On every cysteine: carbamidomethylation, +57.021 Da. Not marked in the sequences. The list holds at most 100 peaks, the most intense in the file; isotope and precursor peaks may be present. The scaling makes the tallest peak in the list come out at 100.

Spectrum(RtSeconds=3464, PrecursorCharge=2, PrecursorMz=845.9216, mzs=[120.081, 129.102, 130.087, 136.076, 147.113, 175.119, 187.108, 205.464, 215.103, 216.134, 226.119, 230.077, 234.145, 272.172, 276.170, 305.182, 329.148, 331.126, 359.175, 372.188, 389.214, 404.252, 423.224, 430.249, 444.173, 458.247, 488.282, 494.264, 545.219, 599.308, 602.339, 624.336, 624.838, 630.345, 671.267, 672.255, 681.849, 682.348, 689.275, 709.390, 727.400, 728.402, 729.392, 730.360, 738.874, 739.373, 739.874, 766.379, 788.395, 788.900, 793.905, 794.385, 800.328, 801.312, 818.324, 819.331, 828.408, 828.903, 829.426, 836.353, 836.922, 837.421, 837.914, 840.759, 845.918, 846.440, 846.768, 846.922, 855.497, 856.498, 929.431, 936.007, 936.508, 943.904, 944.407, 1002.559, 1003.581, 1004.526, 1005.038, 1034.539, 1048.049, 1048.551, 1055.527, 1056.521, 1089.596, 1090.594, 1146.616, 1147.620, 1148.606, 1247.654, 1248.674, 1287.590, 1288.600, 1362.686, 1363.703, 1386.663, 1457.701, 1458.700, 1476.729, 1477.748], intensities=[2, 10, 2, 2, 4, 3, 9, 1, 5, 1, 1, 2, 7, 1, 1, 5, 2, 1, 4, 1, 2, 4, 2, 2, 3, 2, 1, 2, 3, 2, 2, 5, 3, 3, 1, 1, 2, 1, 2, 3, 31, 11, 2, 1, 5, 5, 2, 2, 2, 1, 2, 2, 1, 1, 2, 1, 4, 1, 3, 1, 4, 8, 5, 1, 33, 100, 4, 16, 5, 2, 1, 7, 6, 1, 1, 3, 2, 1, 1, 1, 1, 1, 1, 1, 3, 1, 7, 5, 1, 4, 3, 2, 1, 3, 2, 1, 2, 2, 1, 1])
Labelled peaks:
- 147.113: y1 +K
- 234.145: y2 +S
- 305.182: y3 +A
- 404.252: y4 +V
- 630.345: y6 +PE
- 727.400: y7 +P
- 855.497: y8 +K
- 1002.559: y9 +F
- 1089.596: y10 +S
- 1146.616: y11 +G
- 1247.654: y12 +T
- 624.336: y12^2
- 1362.686: y13 +D
- 681.849: y13^2
- 1476.729: y14 +N
- 738.874: y14^2
- 788.395: y15^2 +V
- 215.103: b2 +DV
- 329.148: b3 +N
- 444.173: b4 +D
- 545.219: b5 +T
- 689.275: b7 +GS
- 836.353: b8 +F
- 1287.590: b12
- 1386.663: b13 +V
- 1457.701: b14 +A
- 129.102: y1-H2O
- 130.087: y1-NH3
- 216.134: y2-H2O
- 709.390: y7-H2O
- 730.360: y14-NH3^2
- 671.267: b7-H2O
- 672.255: b7-NH3
- 818.324: b8-H2O
- 187.108: a2
- 836.922: precursor-H2O^2
- 837.421: precursor-NH3^2
- 845.918: precursor^2
- 230.077: internal ND
- 276.170: internal FK
- 331.126: internal NDT
- 423.224: internal PPEV
- 494.264: internal PPEVA
- 120.081: imm F
- 624.838: y12^2 iso1
- 682.348: y13^2 iso1
- 728.402: y7 iso1
- 739.373: y14^2 iso1
- 739.874: y14^2 iso2
- 788.900: y15^2 iso1
- 819.331: b8-H2O iso1
- 856.498: y8 iso1
- 1090.594: y10 iso1
- 1147.620: y11 iso1
- 1288.600: b12 iso1
- 1458.700: b14 iso1
Likeliest peptide: DVNDTGSFKPPEVASK (confident, 99%)
PTMs: none | Error: +4.5 ppm | Matched intensity: 54% | Cleavages seen: 14 of 15 | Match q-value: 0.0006 | Protein match: Tight junction protein 1 (TJP1, Q07157) | Position in protein: 1284-1299 | Species: Homo sapiens | Residues the ladder does not order: P11-E12

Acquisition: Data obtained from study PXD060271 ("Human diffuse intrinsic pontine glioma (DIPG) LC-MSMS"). Source organism: Homo sapiens. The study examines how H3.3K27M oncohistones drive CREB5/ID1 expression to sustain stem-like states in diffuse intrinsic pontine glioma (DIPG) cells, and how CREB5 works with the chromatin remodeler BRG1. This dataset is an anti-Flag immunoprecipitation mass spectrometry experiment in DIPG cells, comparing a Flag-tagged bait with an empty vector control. Proteolytic enzyme: trypsin. Precursors were fragmented using HCD; instrument: Q Exactive HF.